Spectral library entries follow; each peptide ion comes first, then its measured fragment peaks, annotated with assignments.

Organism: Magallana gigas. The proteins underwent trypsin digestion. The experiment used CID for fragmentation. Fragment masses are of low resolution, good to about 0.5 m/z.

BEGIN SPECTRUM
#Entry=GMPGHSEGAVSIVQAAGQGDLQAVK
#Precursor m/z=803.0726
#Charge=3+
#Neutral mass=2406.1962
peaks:
(445.2,14) y4;
(537.4,11);
(547.3,14);
(673.4,10) y6;
(676.4,40);
(677.4,12);
(697.8,15);
(698.5,12);
(711.1,14);
(712.0,13);
(716.2,25);
(717.4,18);
(730.4,24) y7;
(731.4,11) y7 M+1;
(747.2,29);
(760.3,10);
(768.1,18);
(773.6,11);
(781.7,15);
(785.3,32);
(786.2,20);
(787.2,10);
(789.4,40);
(790.4,16);
(793.7,13);
(794.5,33);
(839.6,18) b18^2+;
(856.4,10) y18^2+;
(858.5,11) y8;
(859.6,10);
(864.1,14);
(868.1,14) b19^2+;
(868.7,100);
(890.4,100);
(891.5,35);
(896.4,22);
(900.8,10);
(912.5,13);
(915.5,30) y9;
(916.5,15) y9 M+1;
(925.7,18) b20^2+;
(926.6,13);
(928.5,10);
(930.4,10);
(937.2,28);
(953.7,17);
(958.0,13);
(982.2,19) b21^2+;
(986.5,15) y10;
(989.6,26);
(990.7,15);
(1046.2,21) b22^2+;
(1047.0,11);
(1057.5,12) y11;
(1059.5,12);
(1081.3,13);
(1082.2,17);
(1122.3,18);
(1123.2,16);
(1131.3,95) b24^2+;
(1132.1,40);
(1157.8,12);
(1161.6,30);
(1162.5,14)
END SPECTRUM
P(correct): 99%